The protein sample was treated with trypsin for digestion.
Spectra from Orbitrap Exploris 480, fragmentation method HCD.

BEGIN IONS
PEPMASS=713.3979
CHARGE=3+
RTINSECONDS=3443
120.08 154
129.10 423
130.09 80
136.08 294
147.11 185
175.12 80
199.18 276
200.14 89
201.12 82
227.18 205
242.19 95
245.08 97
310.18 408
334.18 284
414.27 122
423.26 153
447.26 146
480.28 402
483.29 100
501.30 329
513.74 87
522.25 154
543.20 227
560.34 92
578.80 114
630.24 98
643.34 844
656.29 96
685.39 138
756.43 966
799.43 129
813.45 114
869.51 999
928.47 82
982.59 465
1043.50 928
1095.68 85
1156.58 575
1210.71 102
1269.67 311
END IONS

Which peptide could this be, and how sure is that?
KLTASPSNEDLLILYGLYK, secure, 99%

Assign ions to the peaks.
[(129.10, "y1-H2O"), (130.09, "y1-NH3"), (136.08, "immonium Y"), (147.11, "y1"), (199.18, "int. LL-CO"), (227.18, "int. LL"), (242.19, "b2"), (245.08, "int. ED"), (310.18, "y2"), (334.18, "int. LYG"), (414.27, "b4"), (423.26, "y3"), (447.26, "int. ILYG"), (480.28, "y4"), (483.29, "b5-H2O"), (501.30, "b5"), (513.74, "b10-NH3²⁺"), (522.25, "b10²⁺"), (543.20, "int. PSNED"), (578.80, "b11²⁺"), (643.34, "y5"), (656.29, "int. PSNEDL"), (685.39, "b7"), (756.43, "y6"), (799.43, "b8"), (869.51, "y7"), (928.47, "b9"), (982.59, "y8"), (1043.50, "b10"), (1095.68, "y9"), (1156.58, "b11"), (1210.71, "y10"), (1269.67, "b12")]

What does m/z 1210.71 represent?
The peak at m/z 1210.71 is assigned to y10, which represents the last 10 residues (DLLILYGLYK), charge 1+.

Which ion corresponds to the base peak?
You are looking at y7 at m/z 869.51, which corresponds to the last 7 residues (ILYGLYK), charge 1+.

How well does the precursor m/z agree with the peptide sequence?
+2.2 ppm, based on a calculated m/z of 713.3963.